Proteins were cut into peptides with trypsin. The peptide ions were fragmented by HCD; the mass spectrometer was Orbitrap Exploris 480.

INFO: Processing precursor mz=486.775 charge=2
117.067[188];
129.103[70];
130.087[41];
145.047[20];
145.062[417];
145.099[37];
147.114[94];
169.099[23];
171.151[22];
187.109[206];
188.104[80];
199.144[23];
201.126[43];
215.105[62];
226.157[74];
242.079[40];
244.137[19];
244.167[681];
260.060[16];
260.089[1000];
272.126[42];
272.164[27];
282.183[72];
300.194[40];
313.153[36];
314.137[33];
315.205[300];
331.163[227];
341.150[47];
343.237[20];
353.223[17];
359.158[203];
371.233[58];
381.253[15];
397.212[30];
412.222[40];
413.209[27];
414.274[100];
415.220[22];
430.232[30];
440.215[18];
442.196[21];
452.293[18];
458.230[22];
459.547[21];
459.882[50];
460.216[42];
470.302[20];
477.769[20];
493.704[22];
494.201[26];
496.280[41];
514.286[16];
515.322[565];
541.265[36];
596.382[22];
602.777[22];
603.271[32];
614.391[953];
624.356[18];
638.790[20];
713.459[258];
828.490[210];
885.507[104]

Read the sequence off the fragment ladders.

The 2+ precursor at m/z 486.775 corresponds to a neutral mass of 971.535 Da.

The y series goes from the C-terminus, and its starting value is water plus a proton (19.018):
y1 147.114: +128.096 = K
y2 244.167: +97.053 = P
y3 315.205: +71.038 = A
y4 414.274: +99.069 = V
y5 515.322: +101.048 = T
y6 614.391: +99.069 = V
y7 713.459: +99.068 = V
y8 828.490: +115.031 = D
y9 885.507: +57.017 = G
End of the y ladder to MH+: 87.04 = S

b ladder as read from the N-terminus, with a proton (1.007) as the base:
b2 145.062: +144.055 = a gap that could be G + S
b3 260.089: +115.027 = D
b4 359.158: +99.069 = V
b5 458.230: +99.072 = V

The peptide assignment is SGDVVTVAPK, for which the calculated mass is 971.529 Da.

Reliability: 99%
Fragment assignments: y1 +K 147.114; y2 +P 244.167; y3 +A 315.205; y4 +V 414.274; y5 +T 515.322; y6 +V 614.391; y7 +V 713.459; y8 +D 828.490; y9 +G 885.507; b2 +SG 145.062; b3 +D 260.089; b4 +V 359.158; b5 +V 458.230; y1-H2O 129.103; y1-NH3 130.087; y2-H2O 226.157; y6-H2O 596.382; b3-H2O 242.079; b4-H2O 341.150; b5-H2O 440.215; b6-H2O 541.265; a2 117.067; a4 331.163; a5 430.232; p-H2O^2 477.769; internal AP 169.099; internal VV-CO 171.151; internal DV-CO 187.109; internal VV 199.144; internal VT 201.126; internal DV 215.105; internal GDV 272.126; internal TVA 272.164; internal VVT-H2O 282.183; internal VVT 300.194; internal VTVA 371.233; internal DVVT 415.220